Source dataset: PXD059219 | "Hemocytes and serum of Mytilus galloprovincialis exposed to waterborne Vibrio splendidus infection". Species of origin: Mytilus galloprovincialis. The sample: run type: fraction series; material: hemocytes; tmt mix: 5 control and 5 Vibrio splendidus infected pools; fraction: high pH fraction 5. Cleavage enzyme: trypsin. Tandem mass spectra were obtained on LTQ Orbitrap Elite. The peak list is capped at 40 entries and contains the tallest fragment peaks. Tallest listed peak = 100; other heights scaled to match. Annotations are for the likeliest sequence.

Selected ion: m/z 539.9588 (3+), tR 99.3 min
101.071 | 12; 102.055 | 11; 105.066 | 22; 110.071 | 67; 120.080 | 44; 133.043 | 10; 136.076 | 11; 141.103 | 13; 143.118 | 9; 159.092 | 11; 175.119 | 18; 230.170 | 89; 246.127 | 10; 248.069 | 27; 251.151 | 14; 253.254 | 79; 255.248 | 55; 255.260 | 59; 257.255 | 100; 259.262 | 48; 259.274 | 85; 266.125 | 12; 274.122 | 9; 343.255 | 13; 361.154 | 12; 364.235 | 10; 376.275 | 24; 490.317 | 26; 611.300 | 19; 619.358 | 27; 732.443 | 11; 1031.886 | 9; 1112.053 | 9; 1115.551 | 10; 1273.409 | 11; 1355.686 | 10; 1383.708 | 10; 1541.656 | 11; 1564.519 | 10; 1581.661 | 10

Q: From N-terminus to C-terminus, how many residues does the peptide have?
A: Number of residues: 11.

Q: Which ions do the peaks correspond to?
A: y1 +K[TMT6plex] = 376.275 | y2 +N = 490.317 | y3 +E = 619.358 | y4 +I = 732.443 | b2 +SC[Carbamidomethyl] = 248.069 | b3 +I = 361.154 | b5 +LH = 611.300 | internal ILH = 364.235 | imm(Q) = 101.071 | imm(E) = 102.055 | imm(H) = 110.071 | imm(F) = 120.080 | imm(C(cam)) = 133.043 | cleaved tag = 230.170

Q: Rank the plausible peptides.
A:
1. SC[Carbamidomethyl]ILHQFIENK[TMT6plex] (prob. 0.99)